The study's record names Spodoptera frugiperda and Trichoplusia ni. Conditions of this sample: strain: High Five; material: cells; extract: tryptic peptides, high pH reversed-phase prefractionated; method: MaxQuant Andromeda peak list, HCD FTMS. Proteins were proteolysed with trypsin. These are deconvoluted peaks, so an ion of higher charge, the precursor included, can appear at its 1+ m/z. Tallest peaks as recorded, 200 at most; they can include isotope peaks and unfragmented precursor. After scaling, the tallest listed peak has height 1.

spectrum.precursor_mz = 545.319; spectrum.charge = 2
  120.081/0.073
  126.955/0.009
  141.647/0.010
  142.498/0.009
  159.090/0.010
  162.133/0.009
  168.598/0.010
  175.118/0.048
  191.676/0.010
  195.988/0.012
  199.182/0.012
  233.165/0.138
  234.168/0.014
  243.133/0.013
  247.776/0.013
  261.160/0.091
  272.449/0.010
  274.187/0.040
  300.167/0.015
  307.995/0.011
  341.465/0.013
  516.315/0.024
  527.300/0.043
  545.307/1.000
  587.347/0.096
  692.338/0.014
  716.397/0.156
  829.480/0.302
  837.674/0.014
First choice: FLLEALEVR
P(correct): 99%
Mods: none | Formula: C51H84N12O14 | Share of listed intensity explained: 45% | Backbone bonds with an ion: 6 of 8 | Neutral mass: 1088.623 Da | Order not fixed by the main ion series: F1-L2, L6-E7
Fragment assignments:
120.081 immonium F
175.118 y1
233.165 a2
234.168 a2 isotope
243.133 internal LE
261.160 b2
274.187 y2
516.315 y4
587.347 y5
716.397 y6
829.480 y7